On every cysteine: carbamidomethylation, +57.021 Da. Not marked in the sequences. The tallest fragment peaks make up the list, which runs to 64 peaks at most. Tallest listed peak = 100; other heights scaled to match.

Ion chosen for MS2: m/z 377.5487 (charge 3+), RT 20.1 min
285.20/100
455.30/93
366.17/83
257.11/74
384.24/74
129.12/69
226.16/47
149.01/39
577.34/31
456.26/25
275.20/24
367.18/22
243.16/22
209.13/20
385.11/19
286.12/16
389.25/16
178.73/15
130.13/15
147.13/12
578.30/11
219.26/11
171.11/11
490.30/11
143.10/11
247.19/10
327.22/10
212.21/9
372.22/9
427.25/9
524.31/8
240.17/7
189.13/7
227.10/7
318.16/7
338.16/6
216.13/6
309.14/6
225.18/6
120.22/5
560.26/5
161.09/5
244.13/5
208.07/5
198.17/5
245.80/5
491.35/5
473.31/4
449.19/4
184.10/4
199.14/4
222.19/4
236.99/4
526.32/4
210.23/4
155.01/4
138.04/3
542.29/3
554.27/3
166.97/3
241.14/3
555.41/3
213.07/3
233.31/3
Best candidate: HFVAVSTNKK
Estimated confidence: very strong, 99%
Formula: C51H83N15O14
Calculated mass: 1129.6244 Da
Explained intensity: 69%
Species: Mycolicibacterium smegmatis
Assignments: y1-H2O 129.12, b2^2 143.10, y1 147.13, y6^3 226.16, a2 257.11, y2 275.20, b2 285.20, b3-H2O 366.17, b3-H2O iso1 367.18, b3 384.24, b3 iso1 385.11, y3 389.25, a4 427.25, b4 455.30, b4 iso1 456.26, y4-NH3 473.31, y4 490.30, y4 iso1 491.35, b5 554.27, y5 577.34, y5 iso1 578.30

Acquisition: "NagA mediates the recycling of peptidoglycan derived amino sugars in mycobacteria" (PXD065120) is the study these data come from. The biological material was derived from Mycolicibacterium smegmatis. Sample conditions: material: whole cells; medium: Middlebrook 7H9; time: mid-exponential phase (OD600 0.8); genotype: nagA deletion mutant. enzyme=trypsin. The instrument in this experiment was Orbitrap Fusion. Expect fragment mass errors of up to 0.5 m/z.